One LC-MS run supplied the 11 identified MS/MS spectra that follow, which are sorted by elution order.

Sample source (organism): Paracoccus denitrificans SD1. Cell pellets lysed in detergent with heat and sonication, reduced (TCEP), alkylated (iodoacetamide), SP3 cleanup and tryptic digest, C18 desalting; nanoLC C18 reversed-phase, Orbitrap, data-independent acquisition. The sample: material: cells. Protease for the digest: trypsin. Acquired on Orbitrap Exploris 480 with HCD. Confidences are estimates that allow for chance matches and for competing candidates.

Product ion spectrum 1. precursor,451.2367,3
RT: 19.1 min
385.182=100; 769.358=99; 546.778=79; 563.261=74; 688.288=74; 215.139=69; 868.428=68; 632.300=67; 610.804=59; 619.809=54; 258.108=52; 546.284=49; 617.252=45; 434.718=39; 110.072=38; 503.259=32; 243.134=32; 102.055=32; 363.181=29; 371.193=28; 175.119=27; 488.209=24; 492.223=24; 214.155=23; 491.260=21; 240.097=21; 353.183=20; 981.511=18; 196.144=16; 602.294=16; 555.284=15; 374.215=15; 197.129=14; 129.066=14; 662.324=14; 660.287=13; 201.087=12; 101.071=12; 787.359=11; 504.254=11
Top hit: IEQIVHEEQAR
How sure: confident, 99%
Backbone bonds with an ion: 9 of 10
Peaks accounted for: 175.119 -> y1 | 374.215 -> y3 | 503.259 -> y4 | 632.300 -> y5 | 769.358 -> y6 | 385.182 -> y6++ | 868.428 -> y7 | 434.718 -> y7++ | 981.511 -> y8 | 491.260 -> y8++ | 555.284 -> y9++ | 619.809 -> y10++ | 243.134 -> b2 | 371.193 -> b3 | 546.284 -> y9-H2O++ | 546.778 -> y9-NH3++ | 610.804 -> y10-H2O++ | 353.183 -> b3-H2O | 215.139 -> a2 | 240.097 -> int EQ-H2O | 258.108 -> int EQ | 101.071 -> immonium Q | 102.055 -> immonium E | 110.072 -> immonium H
Probably mixed in: RTDDEAVAEMGR, charge 3, m/z 450.54; its peaks: 363.181 -> y3 | 488.209 -> b4 | 492.223 -> y4 | 563.261 -> y5 | 617.252 -> b5 | 688.288 -> b6 | 787.359 -> b7

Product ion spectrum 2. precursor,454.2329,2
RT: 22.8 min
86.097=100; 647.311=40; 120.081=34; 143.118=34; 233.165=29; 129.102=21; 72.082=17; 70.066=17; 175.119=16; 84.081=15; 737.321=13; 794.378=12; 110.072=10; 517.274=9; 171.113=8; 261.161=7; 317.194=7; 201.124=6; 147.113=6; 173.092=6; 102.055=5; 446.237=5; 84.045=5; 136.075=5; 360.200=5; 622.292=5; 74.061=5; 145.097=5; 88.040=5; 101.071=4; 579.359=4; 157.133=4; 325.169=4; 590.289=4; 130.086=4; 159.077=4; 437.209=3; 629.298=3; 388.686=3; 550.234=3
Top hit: LFGTEGQR
How sure: confident, 99%
Backbone bonds with an ion: 5 of 7
Peaks accounted for: 175.119 -> y1 | 360.200 -> y3 | 590.289 -> y5 | 647.311 -> y6 | 794.378 -> y7 | 261.161 -> b2 | 629.298 -> y6-H2O | 388.686 -> y7-H2O++ | 233.165 -> a2 | 159.077 -> int GT | 74.061 -> immonium T | 84.045 -> immonium E-H2O | 86.097 -> immonium L/I | 101.071 -> immonium Q | 102.055 -> immonium E | 120.081 -> immonium F

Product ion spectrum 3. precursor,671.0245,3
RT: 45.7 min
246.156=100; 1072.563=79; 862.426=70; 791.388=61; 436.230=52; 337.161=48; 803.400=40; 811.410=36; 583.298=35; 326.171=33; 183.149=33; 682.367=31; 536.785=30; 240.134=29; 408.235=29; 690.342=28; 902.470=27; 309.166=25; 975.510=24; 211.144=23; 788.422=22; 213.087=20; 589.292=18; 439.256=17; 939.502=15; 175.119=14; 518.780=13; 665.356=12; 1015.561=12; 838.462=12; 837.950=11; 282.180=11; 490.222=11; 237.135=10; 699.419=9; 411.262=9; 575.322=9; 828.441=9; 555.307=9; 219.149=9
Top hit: AGAHVFVEKPLATTVEDAR
How sure: confident, 99%
Backbone bonds with an ion: 14 of 18
Peaks accounted for: 175.119 -> y1 | 246.156 -> y2 | 490.222 -> y4 | 589.292 -> y5 | 690.342 -> y6 | 791.388 -> y7 | 862.426 -> y8 | 975.510 -> y9 | 1072.563 -> y10 | 536.785 -> y10++ | 665.356 -> y12++ | 788.422 -> y14++ | 837.950 -> y15++ | 337.161 -> b4 | 436.230 -> b5 | 583.298 -> b6 | 682.367 -> b7 | 811.410 -> b8 | 939.502 -> b9 | 518.780 -> b10++ | 575.322 -> b11++ | 309.166 -> a4 | 408.235 -> a5 | 555.307 -> a6 | 183.149 -> int PL-CO | 211.144 -> int PL | 237.135 -> int HV | 282.180 -> int PLA

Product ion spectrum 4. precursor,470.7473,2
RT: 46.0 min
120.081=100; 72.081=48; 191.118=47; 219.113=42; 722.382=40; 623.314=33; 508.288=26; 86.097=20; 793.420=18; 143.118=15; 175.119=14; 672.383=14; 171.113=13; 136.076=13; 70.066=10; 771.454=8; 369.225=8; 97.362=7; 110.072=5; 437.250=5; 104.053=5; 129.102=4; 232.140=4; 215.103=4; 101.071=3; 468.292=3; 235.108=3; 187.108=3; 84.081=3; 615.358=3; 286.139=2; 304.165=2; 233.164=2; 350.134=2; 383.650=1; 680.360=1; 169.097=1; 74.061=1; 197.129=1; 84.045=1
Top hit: FAVDAYVR
How sure: confident, 99%
Backbone bonds with an ion: 6 of 7
Peaks accounted for: 175.119 -> y1 | 437.250 -> y3 | 508.288 -> y4 | 623.314 -> y5 | 722.382 -> y6 | 793.420 -> y7 | 219.113 -> b2 | 191.118 -> a2 | 187.108 -> int VD-CO | 215.103 -> int VD | 235.108 -> int AY | 286.139 -> int AVD | 350.134 -> int DAY | 72.081 -> immonium V | 120.081 -> immonium F | 136.076 -> immonium Y
Probably mixed in: AVVGFVPPR, charge 2, m/z 471.28; its peaks: 171.113 -> b2 | 369.225 -> y3 | 468.292 -> y4 | 615.358 -> y5 | 672.383 -> y6 | 771.454 -> y7

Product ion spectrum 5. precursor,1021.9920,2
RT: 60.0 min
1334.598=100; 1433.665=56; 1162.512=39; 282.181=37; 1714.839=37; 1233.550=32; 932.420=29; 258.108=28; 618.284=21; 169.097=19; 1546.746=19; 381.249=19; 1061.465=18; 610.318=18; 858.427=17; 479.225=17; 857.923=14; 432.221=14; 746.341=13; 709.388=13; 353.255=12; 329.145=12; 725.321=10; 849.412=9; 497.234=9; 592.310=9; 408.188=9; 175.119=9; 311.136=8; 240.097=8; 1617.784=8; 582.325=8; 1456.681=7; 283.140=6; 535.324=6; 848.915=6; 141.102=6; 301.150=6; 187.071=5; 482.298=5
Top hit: EGAAPALVTATEWQGEGAER
How sure: confident, 99%
Backbone bonds with an ion: 15 of 19
Peaks accounted for: 175.119 -> y1 | 432.221 -> y4 | 618.284 -> y6 | 746.341 -> y7 | 932.420 -> y8 | 1061.465 -> y9 | 1162.512 -> y10 | 1233.550 -> y11 | 1334.598 -> y12 | 1433.665 -> y13 | 1546.746 -> y14 | 1617.784 -> y15 | 1714.839 -> y16 | 857.923 -> y16++ | 187.071 -> b2 | 258.108 -> b3 | 329.145 -> b4 | 497.234 -> b6 | 610.318 -> b7 | 709.388 -> b8 | 848.915 -> y16-H2O++ | 849.412 -> y16-NH3++ | 240.097 -> b3-H2O | 311.136 -> b4-H2O | 408.188 -> b5-H2O | 479.225 -> b6-H2O | 592.310 -> b7-H2O | 301.150 -> a4 | 582.325 -> a7 | 141.102 -> int AP-CO | 169.097 -> int AP | 282.181 -> int PAL | 381.249 -> int PALV | 482.298 -> int PALVT | 858.427 -> y16++ isotope

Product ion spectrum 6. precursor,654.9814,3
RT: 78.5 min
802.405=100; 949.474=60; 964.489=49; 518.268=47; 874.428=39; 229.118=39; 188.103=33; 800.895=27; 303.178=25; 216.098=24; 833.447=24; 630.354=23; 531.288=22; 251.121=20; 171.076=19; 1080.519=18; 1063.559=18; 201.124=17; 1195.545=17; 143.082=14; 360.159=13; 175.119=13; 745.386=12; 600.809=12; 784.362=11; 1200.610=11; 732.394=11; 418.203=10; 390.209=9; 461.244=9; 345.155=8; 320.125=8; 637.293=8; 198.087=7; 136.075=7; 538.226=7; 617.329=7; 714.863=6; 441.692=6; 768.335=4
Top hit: NTFGDVEHVMTTLGAGGTR
How sure: confident, 99%
Backbone bonds with an ion: 12 of 18
Peaks accounted for: 175.119 -> y1 | 390.209 -> y4 | 461.244 -> y5 | 518.268 -> y6 | 732.394 -> y8 | 833.447 -> y9 | 964.489 -> y10 | 1063.559 -> y11 | 1200.610 -> y12 | 600.809 -> y12++ | 714.863 -> y14++ | 800.895 -> y16++ | 874.428 -> y17++ | 216.098 -> b2 | 251.121 -> y6-NH3++ | 198.087 -> b2-H2O | 345.155 -> b3-H2O | 441.692 -> b8-H2O++ | 188.103 -> a2 | 201.124 -> int VE-CO | 229.118 -> int VE | 320.125 -> int FGD

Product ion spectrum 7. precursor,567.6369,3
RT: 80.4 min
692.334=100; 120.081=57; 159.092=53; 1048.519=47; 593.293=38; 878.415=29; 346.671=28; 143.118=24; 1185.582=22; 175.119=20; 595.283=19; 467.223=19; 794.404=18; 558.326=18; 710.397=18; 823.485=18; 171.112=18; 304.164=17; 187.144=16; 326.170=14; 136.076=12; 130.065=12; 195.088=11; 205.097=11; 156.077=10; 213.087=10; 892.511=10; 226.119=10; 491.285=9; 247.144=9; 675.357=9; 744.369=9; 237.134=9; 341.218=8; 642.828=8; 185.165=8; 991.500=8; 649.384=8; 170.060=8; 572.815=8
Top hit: LGFVVHGLWPQYER
How sure: confident, 99%
Backbone bonds with an ion: 12 of 13
Peaks accounted for: 175.119 -> y1 | 304.164 -> y2 | 467.223 -> y3 | 595.283 -> y4 | 692.334 -> y5 | 346.671 -> y5++ | 878.415 -> y6 | 991.500 -> y7 | 1048.519 -> y8 | 1185.582 -> y9 | 593.293 -> y9++ | 642.828 -> y10++ | 794.404 -> y13++ | 171.112 -> b2 | 710.397 -> b7 | 823.485 -> b8 | 143.118 -> a2 | 195.088 -> int HG | 205.097 -> int GF | 226.119 -> int PQ | 237.134 -> int VH | 247.144 -> int FV | 120.081 -> immonium F | 136.076 -> immonium Y | 159.092 -> immonium W

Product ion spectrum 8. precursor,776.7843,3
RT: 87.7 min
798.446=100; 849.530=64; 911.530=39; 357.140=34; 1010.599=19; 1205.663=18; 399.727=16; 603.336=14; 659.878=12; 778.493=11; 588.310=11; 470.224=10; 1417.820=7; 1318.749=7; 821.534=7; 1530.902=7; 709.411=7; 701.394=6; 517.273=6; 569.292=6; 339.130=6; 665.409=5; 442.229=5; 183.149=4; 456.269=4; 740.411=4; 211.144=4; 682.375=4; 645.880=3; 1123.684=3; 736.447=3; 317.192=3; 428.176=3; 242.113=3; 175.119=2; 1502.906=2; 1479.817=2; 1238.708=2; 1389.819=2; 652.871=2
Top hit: IAGRPVALAPGSDLVLPLAAEAAR
How sure: confident, 99%
Backbone bonds with an ion: 13 of 23
Peaks accounted for: 175.119 -> y1 | 317.192 -> y3 | 517.273 -> y5 | 588.310 -> y6 | 701.394 -> y7 | 798.446 -> y8 | 399.727 -> y8++ | 911.530 -> y9 | 456.269 -> y9++ | 1010.599 -> y10 | 1123.684 -> y11 | 1238.708 -> y12 | 1479.817 -> y15 | 740.411 -> y15++ | 665.409 -> b7 | 778.493 -> b8 | 849.530 -> b9 | 1205.663 -> b13 | 603.336 -> b13++ | 1318.749 -> b14 | 659.878 -> b14++ | 1417.820 -> b15 | 709.411 -> b15++ | 1530.902 -> b16 | 821.534 -> a9 | 1389.819 -> a15 | 1502.906 -> a16 | 183.149 -> int LP-CO | 211.144 -> int LP | 242.113 -> int PGS | 357.140 -> int PGSD | 470.224 -> int PGSDL | 569.292 -> int PGSDLV

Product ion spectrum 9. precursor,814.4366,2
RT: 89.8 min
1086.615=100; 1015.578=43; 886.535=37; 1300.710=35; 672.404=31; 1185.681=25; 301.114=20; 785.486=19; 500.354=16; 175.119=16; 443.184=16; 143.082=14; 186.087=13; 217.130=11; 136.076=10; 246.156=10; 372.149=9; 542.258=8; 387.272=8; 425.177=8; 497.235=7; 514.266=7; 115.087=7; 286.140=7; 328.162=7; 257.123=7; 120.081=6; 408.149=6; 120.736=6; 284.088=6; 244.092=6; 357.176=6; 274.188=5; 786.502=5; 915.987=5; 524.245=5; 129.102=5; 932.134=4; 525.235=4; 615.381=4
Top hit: AAGQDVAETLGDILVR
How sure: confident, 99%
Backbone bonds with an ion: 13 of 15
Peaks accounted for: 175.119 -> y1 | 274.188 -> y2 | 387.272 -> y3 | 500.354 -> y4 | 615.381 -> y5 | 672.404 -> y6 | 785.486 -> y7 | 886.535 -> y8 | 1015.578 -> y9 | 1086.615 -> y10 | 1185.681 -> y11 | 1300.710 -> y12 | 143.082 -> b2 | 328.162 -> b4 | 443.184 -> b5 | 542.258 -> b6 | 425.177 -> b5-H2O | 524.245 -> b6-H2O | 525.235 -> b6-NH3 | 115.087 -> a2 | 514.266 -> a6 | 186.087 -> int GQ | 244.092 -> int QD | 257.123 -> int AGQ | 286.140 -> int DVA | 301.114 -> int GQD | 372.149 -> int AGQD

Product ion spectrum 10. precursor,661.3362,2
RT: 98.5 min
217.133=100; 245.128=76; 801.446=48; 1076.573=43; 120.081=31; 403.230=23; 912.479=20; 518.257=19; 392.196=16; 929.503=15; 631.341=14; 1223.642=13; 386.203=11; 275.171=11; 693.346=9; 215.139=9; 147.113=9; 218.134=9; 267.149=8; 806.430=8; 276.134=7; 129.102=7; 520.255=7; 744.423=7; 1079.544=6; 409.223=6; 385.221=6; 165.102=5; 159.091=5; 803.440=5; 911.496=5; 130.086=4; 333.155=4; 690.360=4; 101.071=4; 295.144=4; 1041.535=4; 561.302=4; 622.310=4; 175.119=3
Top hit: EISWLAFNWR
How sure: fairly confident, 90%
Backbone bonds with an ion: 5 of 9
Peaks accounted for: 175.119 -> y1 | 622.310 -> y4 | 693.346 -> y5 | 806.430 -> y6 | 1079.544 -> y8 | 215.139 -> a2 | 120.081 -> immonium F | 159.091 -> immonium W

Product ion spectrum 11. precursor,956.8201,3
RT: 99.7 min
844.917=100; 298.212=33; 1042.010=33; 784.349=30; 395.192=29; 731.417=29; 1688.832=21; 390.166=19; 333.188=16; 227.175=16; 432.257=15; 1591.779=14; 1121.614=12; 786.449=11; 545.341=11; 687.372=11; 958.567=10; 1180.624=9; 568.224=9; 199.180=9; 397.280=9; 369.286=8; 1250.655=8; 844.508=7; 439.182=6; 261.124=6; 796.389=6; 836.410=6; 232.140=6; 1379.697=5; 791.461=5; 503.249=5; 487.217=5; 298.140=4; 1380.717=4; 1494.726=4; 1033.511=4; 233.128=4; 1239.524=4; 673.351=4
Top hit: IIAVPYEPPAEPPDEEYNIWLVTGR
How sure: confident, 99%
Backbone bonds with an ion: 16 of 24
Peaks accounted for: 232.140 -> y2 | 333.188 -> y3 | 432.257 -> y4 | 545.341 -> y5 | 731.417 -> y6 | 844.508 -> y7 | 1121.614 -> y9 | 1250.655 -> y10 | 1379.697 -> y11 | 1494.726 -> y12 | 1591.779 -> y13 | 796.389 -> y13++ | 1688.832 -> y14 | 844.917 -> y14++ | 1042.010 -> y18++ | 227.175 -> b2 | 298.212 -> b3 | 397.280 -> b4 | 786.449 -> b7 | 1180.624 -> b11 | 836.410 -> y14-NH3++ | 199.180 -> a2 | 369.286 -> a4 | 233.128 -> int PY-CO | 261.124 -> int PY | 298.140 -> int PAE | 390.166 -> int PYE | 395.192 -> int EPPA | 439.182 -> int EPPD | 487.217 -> int PYEP | 568.224 -> int PPDEE